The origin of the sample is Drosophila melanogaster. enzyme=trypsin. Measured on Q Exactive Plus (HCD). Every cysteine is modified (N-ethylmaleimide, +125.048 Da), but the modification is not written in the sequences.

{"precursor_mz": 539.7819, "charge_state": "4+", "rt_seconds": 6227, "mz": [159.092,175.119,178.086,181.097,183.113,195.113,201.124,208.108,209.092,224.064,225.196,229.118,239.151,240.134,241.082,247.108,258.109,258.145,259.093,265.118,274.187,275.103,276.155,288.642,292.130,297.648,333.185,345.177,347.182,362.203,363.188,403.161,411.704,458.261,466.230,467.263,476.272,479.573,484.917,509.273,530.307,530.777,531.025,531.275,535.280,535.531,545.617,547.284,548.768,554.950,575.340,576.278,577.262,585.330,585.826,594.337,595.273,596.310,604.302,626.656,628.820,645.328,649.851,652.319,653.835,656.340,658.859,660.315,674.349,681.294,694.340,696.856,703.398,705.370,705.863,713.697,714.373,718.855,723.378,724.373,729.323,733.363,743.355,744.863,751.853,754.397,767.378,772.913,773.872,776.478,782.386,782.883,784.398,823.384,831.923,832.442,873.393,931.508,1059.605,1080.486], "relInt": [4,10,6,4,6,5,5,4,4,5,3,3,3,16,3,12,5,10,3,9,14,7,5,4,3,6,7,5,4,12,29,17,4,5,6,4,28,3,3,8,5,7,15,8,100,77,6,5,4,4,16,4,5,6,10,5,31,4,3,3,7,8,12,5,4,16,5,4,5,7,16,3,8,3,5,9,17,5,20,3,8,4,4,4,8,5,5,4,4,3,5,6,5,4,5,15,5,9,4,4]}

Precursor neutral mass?
The m/z less the proton mass (1.00728), all multiplied by 4, is 2155.098 Da.

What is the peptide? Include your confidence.
1) QPEKEVEEQKVEQVLSEK: 99%

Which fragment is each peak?
| m/z | ion |
|---|---|
| 276.155 | y2 +EK |
| 363.188 | y3 +S |
| 476.272 | y4 +L |
| 575.340 | y5 +V |
| 703.398 | y6 +Q |
| 832.442 | y7 +E |
| 931.508 | y8 +V |
| 1059.605 | y9 +K |
| 530.307 | y9^2 |
| 594.337 | y10^2 +Q |
| 658.859 | y11^2 +E |
| 723.378 | y12^2 +E |
| 772.913 | y13^2 +V |
| 258.145 | y2-H2O |
| 345.177 | y3-H2O |
| 458.261 | y4-H2O |
| 585.330 | y10-H2O^2 |
| 585.826 | y10-NH3^2 |
| 649.851 | y11-H2O^2 |
| 714.373 | y12-H2O^2 |
| 208.108 | b2-H2O |
| 209.092 | b2-NH3 |
| 466.230 | b4-NH3 |
| 595.273 | b5-NH3 |
| 297.648 | b5-H2O^2 |
| 694.340 | b6-NH3 |
| 347.182 | b6-H2O^2 |
| 823.384 | b7-NH3 |
| 411.704 | b7-H2O^2 |
| 1080.486 | b9-NH3 |
| 604.302 | b10-H2O^2 |
| 653.835 | b11-H2O^2 |
| 718.855 | b12-NH3^2 |
| 782.386 | b13-H2O^2 |
| 782.883 | b13-NH3^2 |
| 831.923 | b14-H2O^2 |
| 535.280 | p-H2O^4 |
| 535.531 | p-NH3^4 |
| 183.113 | LS-H2O internal |
| 201.124 | LS internal |
| 229.118 | EV internal |
| 241.082 | EE-H2O internal |
| 258.109 | EQ internal |
| 259.093 | EE internal |

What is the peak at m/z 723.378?
At m/z 723.378 the ion is y12^2, which denotes the last 12 residues (EEQKVEQVLSEK), charge 2+.

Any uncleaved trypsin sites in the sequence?
The enzyme failed to cut after K4 and K10, giving a count of 2.

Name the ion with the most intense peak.
For m/z 535.280, the assignment is p-H2O^4: the whole peptide after loss of water.

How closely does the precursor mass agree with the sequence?
-1.1 ppm, based on a calculated m/z of 539.7825.